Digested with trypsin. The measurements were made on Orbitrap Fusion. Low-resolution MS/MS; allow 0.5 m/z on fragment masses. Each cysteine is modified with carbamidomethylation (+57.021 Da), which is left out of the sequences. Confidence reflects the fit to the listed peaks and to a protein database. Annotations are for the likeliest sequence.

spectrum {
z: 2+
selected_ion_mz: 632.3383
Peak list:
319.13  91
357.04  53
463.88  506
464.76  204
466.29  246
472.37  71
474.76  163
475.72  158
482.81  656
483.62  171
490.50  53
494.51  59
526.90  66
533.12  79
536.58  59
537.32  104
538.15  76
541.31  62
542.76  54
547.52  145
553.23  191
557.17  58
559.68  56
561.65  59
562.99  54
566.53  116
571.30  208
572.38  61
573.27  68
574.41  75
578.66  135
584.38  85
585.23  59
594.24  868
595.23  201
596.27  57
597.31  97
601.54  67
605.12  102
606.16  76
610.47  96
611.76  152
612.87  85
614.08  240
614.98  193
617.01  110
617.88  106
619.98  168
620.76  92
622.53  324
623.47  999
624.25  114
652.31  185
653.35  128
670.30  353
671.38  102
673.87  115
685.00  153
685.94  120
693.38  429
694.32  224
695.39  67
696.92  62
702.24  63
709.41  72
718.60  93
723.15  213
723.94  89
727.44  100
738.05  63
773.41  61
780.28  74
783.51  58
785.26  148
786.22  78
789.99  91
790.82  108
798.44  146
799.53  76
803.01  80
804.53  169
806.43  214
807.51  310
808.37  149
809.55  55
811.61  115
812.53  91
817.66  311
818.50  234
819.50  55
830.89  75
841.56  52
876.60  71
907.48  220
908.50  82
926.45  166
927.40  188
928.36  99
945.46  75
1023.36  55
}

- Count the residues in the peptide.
  A total of 13 residues.

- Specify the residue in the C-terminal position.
  R (arginine).

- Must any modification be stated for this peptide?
  No, nothing to report.

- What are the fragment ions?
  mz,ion
319.13,y3
466.29,y4
537.32,y5
571.30,b6
572.38,b6 isotope
594.24,y6
595.23,y6 isotope
623.47,prec-H2O++
652.31,b7-H2O
670.30,b7
671.38,b7 isotope
693.38,y7
694.32,y7 isotope
709.41,b8-H2O
727.44,b8
798.44,b9
799.53,b9 isotope
806.43,y8
907.48,y9
908.50,y9 isotope
945.46,b10

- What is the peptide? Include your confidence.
  GLGETLVGAFSGR
Posterior probability: 99%

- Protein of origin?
  Pyruvate phosphate dikinase AMP/ATP-binding domain-containing protein (KP509_12G037200, A0A8T2TI61), residues 1380 to 1392.

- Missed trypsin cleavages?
  No site was missed.

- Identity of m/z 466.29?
  m/z 466.29 corresponds to y4, i.e. the last 4 residues (FSGR), charge 1+.

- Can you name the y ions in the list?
  y3, y4, y5, y6, y7, y8 and y9.